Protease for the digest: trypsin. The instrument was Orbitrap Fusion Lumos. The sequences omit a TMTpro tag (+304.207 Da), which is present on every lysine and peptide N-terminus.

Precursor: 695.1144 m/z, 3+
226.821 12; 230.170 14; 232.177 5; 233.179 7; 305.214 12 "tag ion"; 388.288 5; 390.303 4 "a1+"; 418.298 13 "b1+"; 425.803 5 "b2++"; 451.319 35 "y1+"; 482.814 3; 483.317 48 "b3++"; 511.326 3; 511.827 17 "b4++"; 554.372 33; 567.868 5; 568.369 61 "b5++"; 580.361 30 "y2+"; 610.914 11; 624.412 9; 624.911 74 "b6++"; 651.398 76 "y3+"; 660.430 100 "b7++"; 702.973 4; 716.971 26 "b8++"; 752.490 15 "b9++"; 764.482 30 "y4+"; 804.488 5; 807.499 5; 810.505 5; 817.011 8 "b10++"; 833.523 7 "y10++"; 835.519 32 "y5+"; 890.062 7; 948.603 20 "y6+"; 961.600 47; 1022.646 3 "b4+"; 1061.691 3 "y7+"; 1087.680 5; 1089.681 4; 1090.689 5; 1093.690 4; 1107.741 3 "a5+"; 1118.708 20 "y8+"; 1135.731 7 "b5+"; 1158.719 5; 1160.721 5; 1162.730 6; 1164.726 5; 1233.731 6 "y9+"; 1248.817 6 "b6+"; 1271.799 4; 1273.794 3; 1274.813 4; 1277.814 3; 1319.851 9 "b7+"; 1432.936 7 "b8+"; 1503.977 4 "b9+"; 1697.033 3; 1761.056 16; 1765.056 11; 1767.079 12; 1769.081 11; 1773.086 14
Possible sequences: {"LKDGLLAIAEK": "confident, 99%"}
Error: -1.0 ppm
Share of listed intensity explained: 69%
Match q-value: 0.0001
Observed mass: 2082.321 Da
Order not shown by the fragments: none